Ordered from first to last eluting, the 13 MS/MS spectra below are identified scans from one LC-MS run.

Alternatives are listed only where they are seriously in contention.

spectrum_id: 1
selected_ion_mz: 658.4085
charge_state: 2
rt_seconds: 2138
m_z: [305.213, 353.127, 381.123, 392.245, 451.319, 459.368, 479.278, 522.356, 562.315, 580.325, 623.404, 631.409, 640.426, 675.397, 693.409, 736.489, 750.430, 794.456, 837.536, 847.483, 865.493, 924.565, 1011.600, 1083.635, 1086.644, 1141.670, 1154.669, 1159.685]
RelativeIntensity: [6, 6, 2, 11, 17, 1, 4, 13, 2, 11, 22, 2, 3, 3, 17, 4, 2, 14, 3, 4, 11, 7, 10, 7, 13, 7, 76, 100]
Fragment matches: 305.213 = whole tag | 392.245 = b1 | 451.319 = y1 | 479.278 = b2 | 522.356 = y2 | 562.315 = b3-H2O | 580.325 = b3 | 623.404 = y3 | 675.397 = b4-H2O | 693.409 = b4 | 736.489 = y4 | 794.456 = b5 | 837.536 = y5 | 847.483 = b6-H2O | 865.493 = b6 | 924.565 = y6
Candidate sequences:
  [TMTpro]-SSTITAK[TMTpro] (0.99)
Precursor mass error: +1.5 ppm; Protein match: Tenascin (TNC, P24821); Taxon: Homo sapiens; Order not fixed by the main ion series: none

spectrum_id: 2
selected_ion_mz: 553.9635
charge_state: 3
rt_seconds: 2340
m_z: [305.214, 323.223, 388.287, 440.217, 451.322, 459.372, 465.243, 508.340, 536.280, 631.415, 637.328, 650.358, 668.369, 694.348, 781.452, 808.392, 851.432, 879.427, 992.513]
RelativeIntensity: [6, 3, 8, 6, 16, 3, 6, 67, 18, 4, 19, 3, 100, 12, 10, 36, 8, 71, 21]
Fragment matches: 305.214 = whole tag | 451.322 = y1 | 465.243 = b1 | 508.340 = y2 | 536.280 = b2 | 637.328 = b3 | 650.358 = y3-H2O | 668.369 = y3 | 694.348 = b4 | 781.452 = y4 | 808.392 = b5 | 851.432 = a6 | 879.427 = b6 | 992.513 = b7
Candidate sequences:
  [TMTpro]-C[Carbamidomethyl]ATGNALC[Carbamidomethyl]GK[TMTpro] (0.99)
Precursor mass error: -2.6 ppm; Protein match: Disintegrin and metalloproteinase domain-containing protein 9 (ADAM9, Q13443); Taxon: Homo sapiens; Order not fixed by the main ion series: none

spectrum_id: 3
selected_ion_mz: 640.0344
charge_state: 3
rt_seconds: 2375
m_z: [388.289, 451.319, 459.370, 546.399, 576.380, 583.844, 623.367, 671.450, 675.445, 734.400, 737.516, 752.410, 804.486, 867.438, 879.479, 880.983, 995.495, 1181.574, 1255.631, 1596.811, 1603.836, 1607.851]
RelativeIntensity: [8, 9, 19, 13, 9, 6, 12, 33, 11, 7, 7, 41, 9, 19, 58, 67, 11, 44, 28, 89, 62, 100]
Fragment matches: 451.319 = y1 | 583.844 = b4^2 | 623.367 = y3 | 734.400 = y4-H2O | 737.516 = b1 | 752.410 = y4 | 867.438 = y5 | 995.495 = y6 | 1181.574 = y7
Candidate sequences:
  [TMTpro]-K[TMTpro]WQDEDGK[TMTpro] (0.99)
Precursor mass error: +1.9 ppm; Protein match: Large ribosomal subunit protein uL3 (RPL3, P39023); Taxon: Homo sapiens; Order not fixed by the main ion series: D6-G7

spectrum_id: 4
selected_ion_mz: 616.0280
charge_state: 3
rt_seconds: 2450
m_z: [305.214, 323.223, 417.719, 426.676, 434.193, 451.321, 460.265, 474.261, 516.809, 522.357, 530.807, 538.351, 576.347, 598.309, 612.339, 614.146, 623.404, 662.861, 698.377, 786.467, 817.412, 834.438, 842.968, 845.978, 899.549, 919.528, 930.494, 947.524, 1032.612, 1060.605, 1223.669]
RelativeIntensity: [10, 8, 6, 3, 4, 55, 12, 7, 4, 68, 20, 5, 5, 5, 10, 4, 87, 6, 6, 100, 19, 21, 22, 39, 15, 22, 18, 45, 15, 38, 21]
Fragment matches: 305.214 = whole tag | 417.719 = b5^2 | 451.321 = y1 | 474.261 = b6^2 | 522.357 = y2 | 530.807 = b7^2 | 576.347 = b2 | 612.339 = b8^2 | 623.404 = y3 | 662.861 = b9^2 | 698.377 = b10^2 | 786.467 = y4 | 817.412 = b5-NH3 | 834.438 = b5 | 899.549 = y5 | 919.528 = a6 | 930.494 = b6-NH3 | 947.524 = b6 | 1032.612 = a7 | 1060.605 = b7 | 1223.669 = b8
Candidate sequences:
  [TMTpro]-RDGSNIIYTAK[TMTpro] (0.99)
Precursor mass error: +0.9 ppm; Protein match: DnaJ homolog subfamily B member 4 (DNAJB4, Q9UDY4); Taxon: Homo sapiens; Order not fixed by the main ion series: R1-D2, G3-N5

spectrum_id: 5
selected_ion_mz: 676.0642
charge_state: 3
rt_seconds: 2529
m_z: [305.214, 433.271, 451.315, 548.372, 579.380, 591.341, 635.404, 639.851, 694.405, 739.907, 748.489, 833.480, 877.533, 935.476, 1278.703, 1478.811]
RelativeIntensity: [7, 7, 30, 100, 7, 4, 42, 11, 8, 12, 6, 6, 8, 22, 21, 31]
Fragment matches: 305.214 = whole tag | 451.315 = y1 | 548.372 = y2 | 635.404 = y3 | 639.851 = b10^2 | 739.907 = b12^2 | 748.489 = y4 | 877.533 = y5 | 1278.703 = b10 | 1478.811 = b12
Candidate sequences:
  [TMTpro]-ARLSASTASELSPK[TMTpro] (0.90)
Precursor mass error: -0.4 ppm; Protein match: MAP7 domain-containing protein 1 (MAP7D1, Q3KQU3); Taxon: Homo sapiens; Order not fixed by the main ion series: A1-S9

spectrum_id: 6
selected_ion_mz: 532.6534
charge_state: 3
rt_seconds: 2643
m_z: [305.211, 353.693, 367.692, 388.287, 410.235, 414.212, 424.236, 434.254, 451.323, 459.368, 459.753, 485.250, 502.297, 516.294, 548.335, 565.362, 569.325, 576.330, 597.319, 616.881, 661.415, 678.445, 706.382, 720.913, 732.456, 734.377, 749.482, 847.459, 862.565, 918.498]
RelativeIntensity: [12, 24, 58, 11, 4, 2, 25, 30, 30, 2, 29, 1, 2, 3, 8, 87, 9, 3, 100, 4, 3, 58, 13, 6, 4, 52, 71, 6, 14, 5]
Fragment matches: 305.211 = whole tag | 367.692 = b3^2 | 414.212 = internal-YHL | 424.236 = b4^2 | 434.254 = b1 | 451.323 = y1 | 459.753 = b5^2 | 485.250 = internal-YHLA | 516.294 = b6^2 | 548.335 = y2-NH3 | 565.362 = y2 | 569.325 = a2 | 597.319 = b2 | 661.415 = y3-NH3 | 678.445 = y3 | 706.382 = a3 | 732.456 = y4-NH3 | 734.377 = b3 | 749.482 = y4 | 847.459 = b4 | 862.565 = y5 | 918.498 = b5
Candidate sequences:
  [TMTpro]-EYHLAINK[TMTpro] (0.99)
Precursor mass error: +3.5 ppm; Protein match: Galactose mutarotase (GALM, Q96C23); Taxon: Homo sapiens; Order not fixed by the main ion series: none

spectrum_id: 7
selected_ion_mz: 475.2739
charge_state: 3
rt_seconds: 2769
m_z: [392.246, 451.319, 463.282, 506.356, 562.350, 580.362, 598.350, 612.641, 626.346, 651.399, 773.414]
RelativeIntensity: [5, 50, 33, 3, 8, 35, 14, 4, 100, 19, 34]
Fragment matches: 392.246 = b1 | 451.319 = y1 | 463.282 = b2 | 562.350 = y2-H2O | 580.362 = y2 | 598.350 = a3 | 626.346 = b3 | 651.399 = y3 | 773.414 = b4
Candidate sequences:
  [TMTpro]-SAYFAEK[TMTpro] (0.99)
Precursor mass error: -0.4 ppm; Protein match: Annexin A4 (ANXA4, P09525); Taxon: Homo sapiens; Order not fixed by the main ion series: none

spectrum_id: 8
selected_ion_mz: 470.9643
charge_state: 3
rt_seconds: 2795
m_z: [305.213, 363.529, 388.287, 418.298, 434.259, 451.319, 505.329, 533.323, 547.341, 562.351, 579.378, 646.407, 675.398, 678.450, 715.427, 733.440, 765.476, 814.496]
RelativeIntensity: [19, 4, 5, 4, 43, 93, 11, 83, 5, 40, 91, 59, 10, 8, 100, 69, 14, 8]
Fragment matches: 305.213 = whole tag | 434.259 = b1 | 451.319 = y1 | 505.329 = a2 | 533.323 = b2 | 562.351 = y2-NH3 | 579.378 = y2 | 646.407 = b3 | 678.450 = y3 | 715.427 = b4-H2O | 733.440 = b4 | 765.476 = y4 | 814.496 = b5-H2O
Candidate sequences:
  [TMTpro]-EVLSVQK[TMTpro] (0.99)
Precursor mass error: -2.0 ppm; Protein match: Ankycorbin (RAI14, Q9P0K7); Taxon: Homo sapiens; Order not fixed by the main ion series: none

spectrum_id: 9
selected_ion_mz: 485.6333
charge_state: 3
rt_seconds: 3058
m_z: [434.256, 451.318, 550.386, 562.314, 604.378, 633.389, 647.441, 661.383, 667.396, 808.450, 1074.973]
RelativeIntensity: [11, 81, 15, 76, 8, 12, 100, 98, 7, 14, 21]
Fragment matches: 434.256 = b1 | 451.318 = y1 | 550.386 = y2 | 562.314 = b2 | 633.389 = a3 | 647.441 = y3 | 661.383 = b3 | 808.450 = b4
Candidate sequences:
  [TMTpro]-EQVFPVK[TMTpro] (0.99)
Precursor mass error: -0.6 ppm; Protein match: Anthrax toxin receptor 2 (ANTXR2, P58335); Taxon: Homo sapiens; Order not fixed by the main ion series: none

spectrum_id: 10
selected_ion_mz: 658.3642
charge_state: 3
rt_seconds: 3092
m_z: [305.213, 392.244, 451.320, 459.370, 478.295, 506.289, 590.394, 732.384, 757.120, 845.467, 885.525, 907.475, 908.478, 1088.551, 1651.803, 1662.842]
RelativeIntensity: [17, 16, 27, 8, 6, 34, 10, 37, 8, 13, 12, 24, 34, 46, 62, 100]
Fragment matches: 305.213 = whole tag | 392.244 = b1 | 451.320 = y1 | 478.295 = a2 | 506.289 = b2 | 590.394 = y2-NH3 | 732.384 = b4 | 845.467 = b5 | 885.525 = y4 | 1088.551 = b7
Candidate sequences:
  [TMTpro]-SNPEIQDFMRK[TMTpro] (0.99)
Precursor mass error: +0.5 ppm; Protein match: Beta-hexosaminidase subunit alpha (HEXA, P06865); Taxon: Homo sapiens; Order not fixed by the main ion series: P3-E4, Q6-D7, F8-R10

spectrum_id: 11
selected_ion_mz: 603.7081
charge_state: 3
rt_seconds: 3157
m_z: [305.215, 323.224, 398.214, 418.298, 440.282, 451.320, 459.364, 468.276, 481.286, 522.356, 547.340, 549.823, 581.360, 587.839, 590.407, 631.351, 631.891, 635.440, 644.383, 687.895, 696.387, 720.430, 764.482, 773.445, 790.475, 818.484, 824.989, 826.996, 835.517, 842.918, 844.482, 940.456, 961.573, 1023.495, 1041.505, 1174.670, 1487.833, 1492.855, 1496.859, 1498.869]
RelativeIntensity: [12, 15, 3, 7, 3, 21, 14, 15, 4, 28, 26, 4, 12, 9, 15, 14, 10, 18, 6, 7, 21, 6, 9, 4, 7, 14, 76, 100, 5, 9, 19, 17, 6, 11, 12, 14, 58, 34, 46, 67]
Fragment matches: 305.215 = whole tag | 418.298 = b1 | 451.320 = y1 | 522.356 = y2 | 547.340 = b2 | 587.839 = b8^2 | 631.891 = y9^2 | 635.440 = y3 | 644.383 = b9^2 | 687.895 = y10-NH3^2 | 764.482 = y4 | 773.445 = b4-NH3 | 790.475 = b4 | 835.517 = y5 | 844.482 = b5-NH3 | 1174.670 = b8
Candidate sequences:
  [TMTpro]-LESRALAEIAK[TMTpro] (0.99)
Precursor mass error: +0.4 ppm; Protein match: Splicing factor, proline- and glutamine-rich (SFPQ, P23246); Taxon: Homo sapiens; Order not fixed by the main ion series: S3-R4, A5-L6

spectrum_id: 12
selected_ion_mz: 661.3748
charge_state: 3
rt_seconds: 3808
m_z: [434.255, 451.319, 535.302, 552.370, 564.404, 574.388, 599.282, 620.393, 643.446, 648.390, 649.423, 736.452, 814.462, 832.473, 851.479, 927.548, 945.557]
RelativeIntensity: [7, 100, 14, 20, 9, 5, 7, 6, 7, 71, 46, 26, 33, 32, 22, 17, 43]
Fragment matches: 434.255 = b1 | 451.319 = y1 | 535.302 = b2 | 552.370 = y2 | 599.282 = internal-PSIWD | 620.393 = a3 | 648.390 = b3 | 649.423 = y3 | 736.452 = y4 | 814.462 = b5-H2O | 832.473 = b5 | 851.479 = y5 | 927.548 = b6-H2O | 945.557 = b6
Candidate sequences:
  [TMTpro]-ETLPSIWDSPTK[TMTpro] (0.99)
Precursor mass error: +0.4 ppm; Protein match: Dolichyl-phosphate beta-glucosyltransferase (ALG5, Q9Y673); Taxon: Homo sapiens; Order not fixed by the main ion series: P4-S5

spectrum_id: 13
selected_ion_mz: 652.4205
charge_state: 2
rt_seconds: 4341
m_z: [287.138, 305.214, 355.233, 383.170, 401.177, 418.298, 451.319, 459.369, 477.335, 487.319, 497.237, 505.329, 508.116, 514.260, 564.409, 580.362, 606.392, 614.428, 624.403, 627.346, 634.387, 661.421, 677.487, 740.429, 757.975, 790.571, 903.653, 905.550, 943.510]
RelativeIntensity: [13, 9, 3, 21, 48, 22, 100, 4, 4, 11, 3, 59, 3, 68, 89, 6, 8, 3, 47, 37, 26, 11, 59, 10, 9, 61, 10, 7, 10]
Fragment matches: 287.138 = b2 | 305.214 = whole tag | 383.170 = b3-H2O | 451.319 = y1 | 497.237 = b4-NH3 | 514.260 = b4 | 564.409 = y2 | 627.346 = b5 | 677.487 = y3 | 740.429 = b6 | 790.571 = y4 | 903.653 = y5
Candidate sequences:
  [Acetyl]-MLNIILIK[TMTpro] (0.99)
Precursor mass error: -0.4 ppm; Protein match: Isoform 4 of WD repeat and SOCS box-containing protein 1 (WSB1, Q9Y6I7-4); Taxon: Homo sapiens; Order not fixed by the main ion series: M1-L2

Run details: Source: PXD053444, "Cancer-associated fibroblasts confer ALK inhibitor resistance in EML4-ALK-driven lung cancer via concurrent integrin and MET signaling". Species sampled: Homo sapiens. Urea lysis, reduction/alkylation, Lys-C digestion, TMTpro 16-plex labelling, pooling, high-pH reversed-phase fractionation into 24 concatenated fractions; nanoLC C18 120-min gradient, Q Exactive HF-X, top-20 DDA. Sample details: run type: fraction series; extract: whole proteome (no phospho-enrichment); tmt channels: vehicle (DMSO) or ALK inhibitor (AL1), monoculture or coculture with fibroblasts, 4 replicates each; fraction: 17.